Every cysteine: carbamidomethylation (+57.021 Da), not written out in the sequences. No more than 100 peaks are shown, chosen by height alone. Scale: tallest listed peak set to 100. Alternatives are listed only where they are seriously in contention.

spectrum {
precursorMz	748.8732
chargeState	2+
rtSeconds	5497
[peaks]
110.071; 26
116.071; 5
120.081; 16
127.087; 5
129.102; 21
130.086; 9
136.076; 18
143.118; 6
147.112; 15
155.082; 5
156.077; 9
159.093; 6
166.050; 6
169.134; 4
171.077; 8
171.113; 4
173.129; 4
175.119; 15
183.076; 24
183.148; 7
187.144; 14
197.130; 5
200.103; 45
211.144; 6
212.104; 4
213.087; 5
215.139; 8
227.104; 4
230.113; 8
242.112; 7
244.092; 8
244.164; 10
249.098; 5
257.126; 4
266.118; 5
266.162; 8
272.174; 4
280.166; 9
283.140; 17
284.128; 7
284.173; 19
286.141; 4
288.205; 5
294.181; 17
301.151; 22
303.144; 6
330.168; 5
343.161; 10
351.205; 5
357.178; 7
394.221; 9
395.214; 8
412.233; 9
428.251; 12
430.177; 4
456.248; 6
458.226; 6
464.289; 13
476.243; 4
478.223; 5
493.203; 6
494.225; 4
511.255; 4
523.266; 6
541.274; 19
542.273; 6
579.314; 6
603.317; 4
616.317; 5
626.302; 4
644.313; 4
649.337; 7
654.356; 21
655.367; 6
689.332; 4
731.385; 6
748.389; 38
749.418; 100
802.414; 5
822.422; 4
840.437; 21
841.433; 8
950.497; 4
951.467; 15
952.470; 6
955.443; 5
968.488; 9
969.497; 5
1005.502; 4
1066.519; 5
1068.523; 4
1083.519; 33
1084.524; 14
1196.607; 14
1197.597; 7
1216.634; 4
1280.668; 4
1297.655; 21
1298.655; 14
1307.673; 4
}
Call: AQTLDQWLEQHK
Estimated confidence: highly likely
Close rivals: none in contention
Elemental formula: C66H101N19O21
Monoisotopic mass: 1495.7419 Da
Source protein: NmrA-like family domain-containing protein 1 (Nmral1, Q8K2T1)
Position in protein: 292-303
Protein's organism: Mus musculus
Measured neutral mass: 1495.732 Da
Residues the ladder does not order: A1-Q2
Fragment ions: H immonium = 110.071; y1-H2O+ = 129.102; y1-NH3+ = 130.086; y1+ = 147.112; W immonium = 159.093; b2-NH3+ = 183.076; int(TL-CO) = 187.144; int(TL-H2O) = 197.130; b2+ = 200.103; int(QT-H2O) = 212.104; int(TL) = 215.139; int(QT) = 230.113; int(DQ) = 244.092; y2-H2O+ = 266.162; b3-H2O+ = 283.140; b3-NH3+ = 284.128; y2+ = 284.173; b3+ = 301.151; int(TLD) = 330.168; int(LDQ) = 357.178; y3-H2O+ = 394.221; y3+ = 412.233; int(QTLD) = 458.226; y7-NH3++ = 476.243; b5-H2O+ = 511.255; y4-H2O+ = 523.266; y4+ = 541.274; y4+ M+1 = 542.273; y10++ = 649.337; y5+ = 654.356; y6-H2O+ = 822.422; y6+ = 840.437; y6+ M+1 = 841.433; y7-H2O+ = 950.497; y7-NH3+ = 951.467; y7-NH3+ M+1 = 952.470; y7+ = 968.488; y7+ M+1 = 969.497; y8+ = 1083.519; y8+ M+1 = 1084.524; y9+ = 1196.607; y10+ = 1297.655; y10+ M+1 = 1298.655

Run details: The biological material was derived from Mus musculus. Enzymatic digestion was performed using trypsin. Mass spectrometer Orbitrap Exploris 480, fragmentation HCD.